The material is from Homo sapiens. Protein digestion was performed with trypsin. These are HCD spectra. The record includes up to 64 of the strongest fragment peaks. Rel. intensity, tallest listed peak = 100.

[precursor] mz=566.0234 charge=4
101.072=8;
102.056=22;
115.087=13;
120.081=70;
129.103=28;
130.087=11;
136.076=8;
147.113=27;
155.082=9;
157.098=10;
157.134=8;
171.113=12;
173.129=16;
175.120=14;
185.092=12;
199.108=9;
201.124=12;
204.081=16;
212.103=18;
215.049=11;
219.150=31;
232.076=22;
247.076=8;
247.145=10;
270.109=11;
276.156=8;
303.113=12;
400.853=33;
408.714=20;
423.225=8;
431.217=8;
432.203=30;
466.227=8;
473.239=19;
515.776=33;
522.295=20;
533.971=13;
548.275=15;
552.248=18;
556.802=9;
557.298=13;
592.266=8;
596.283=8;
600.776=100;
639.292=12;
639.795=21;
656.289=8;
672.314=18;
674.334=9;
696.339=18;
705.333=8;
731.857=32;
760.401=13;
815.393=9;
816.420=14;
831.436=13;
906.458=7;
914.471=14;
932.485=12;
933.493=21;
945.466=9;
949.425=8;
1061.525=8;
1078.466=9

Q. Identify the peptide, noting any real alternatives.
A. FVLRDEATEPGDQENKPC(cam)R 99%

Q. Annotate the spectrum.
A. 101.072 is imm(Q), 102.056 is imm(E), 120.081 is imm(F), 155.082 is int. PG, 175.120 is y1, 219.150 is a2, 247.145 is b2, 270.109 is int. PGD, 400.853 is y10+++, 432.203 is y3, 466.227 is y7++, 552.248 is y9++, 592.266 is y10-NH3++, 600.776 is y10++, 656.289 is y11-H2O++, 672.314 is y17+++, 674.334 is y5, 705.333 is y18+++, 760.401 is b6, 831.436 is b7, 914.471 is b8-H2O, 932.485 is b8, 1061.525 is b9

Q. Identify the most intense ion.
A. m/z 600.776 is identified as y10++, representing the last 10 residues (PGDQENKPCR), charge 2+.

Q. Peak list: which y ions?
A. y1, y3, y5, y7, y9, y10, y17 and y18.

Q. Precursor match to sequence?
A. The m/z calculates to 566.0208, so the error is +4.5 ppm.